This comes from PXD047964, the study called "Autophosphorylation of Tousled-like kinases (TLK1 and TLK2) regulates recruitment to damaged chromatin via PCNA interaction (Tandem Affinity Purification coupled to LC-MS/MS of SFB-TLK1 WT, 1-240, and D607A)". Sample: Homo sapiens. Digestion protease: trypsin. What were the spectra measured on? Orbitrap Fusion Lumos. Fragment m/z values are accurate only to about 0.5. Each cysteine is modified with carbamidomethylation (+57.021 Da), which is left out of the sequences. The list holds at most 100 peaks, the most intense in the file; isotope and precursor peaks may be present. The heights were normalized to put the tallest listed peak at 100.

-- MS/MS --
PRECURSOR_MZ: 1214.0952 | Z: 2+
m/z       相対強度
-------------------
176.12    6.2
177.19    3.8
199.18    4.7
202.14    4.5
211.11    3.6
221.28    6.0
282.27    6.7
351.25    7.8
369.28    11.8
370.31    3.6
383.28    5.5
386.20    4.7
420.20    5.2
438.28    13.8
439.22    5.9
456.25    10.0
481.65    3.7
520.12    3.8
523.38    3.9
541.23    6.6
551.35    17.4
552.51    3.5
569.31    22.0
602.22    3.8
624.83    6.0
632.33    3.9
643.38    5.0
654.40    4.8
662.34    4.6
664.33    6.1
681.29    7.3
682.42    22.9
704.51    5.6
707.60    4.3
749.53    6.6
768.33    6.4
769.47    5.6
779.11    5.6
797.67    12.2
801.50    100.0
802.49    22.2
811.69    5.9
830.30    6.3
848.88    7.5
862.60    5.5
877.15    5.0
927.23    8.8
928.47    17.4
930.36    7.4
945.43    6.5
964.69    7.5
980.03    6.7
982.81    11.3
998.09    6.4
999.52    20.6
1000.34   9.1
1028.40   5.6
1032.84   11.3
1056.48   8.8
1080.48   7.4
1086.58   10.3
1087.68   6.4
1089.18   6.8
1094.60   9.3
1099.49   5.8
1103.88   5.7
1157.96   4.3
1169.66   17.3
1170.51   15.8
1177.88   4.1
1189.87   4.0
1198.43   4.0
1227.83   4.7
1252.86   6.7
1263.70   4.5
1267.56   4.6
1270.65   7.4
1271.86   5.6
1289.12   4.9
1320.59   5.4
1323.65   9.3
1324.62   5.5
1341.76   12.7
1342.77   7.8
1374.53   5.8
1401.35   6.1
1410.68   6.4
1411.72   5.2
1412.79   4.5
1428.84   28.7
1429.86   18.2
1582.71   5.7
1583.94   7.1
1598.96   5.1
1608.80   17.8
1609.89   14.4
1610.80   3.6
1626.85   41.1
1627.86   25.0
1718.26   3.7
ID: SNSSGNLHMAGLTASPTPPSSSIIT
Confidence: 99%
Other possibilities: none found
Monoisotopic mass: 2426.1748 Da | Intensity explained: 46% | Protein's organism: Homo sapiens | Cleavage: one end was not made by the enzyme
What each peak is: [(704.51, "y7"), (801.50, "y8"), (1086.58, "y11"), (1428.84, "y15"), (202.14, "b2"), (928.47, "b9"), (1056.48, "b11"), (1169.66, "b12"), (1270.65, "b13"), (1341.76, "b14"), (1626.85, "b17"), (643.38, "b7-NH3"), (1323.65, "b14-H2O"), (1410.68, "b15-H2O"), (1608.80, "b17-H2O"), (632.33, "a7"), (999.52, "b10 or y10"), (802.49, "y8 iso1"), (1087.68, "y11 iso1"), (1170.51, "b12 iso1"), (1342.77, "b14 iso1"), (1429.86, "y15 iso1"), (1609.89, "b17-H2O iso1"), (1627.86, "b17 iso1")]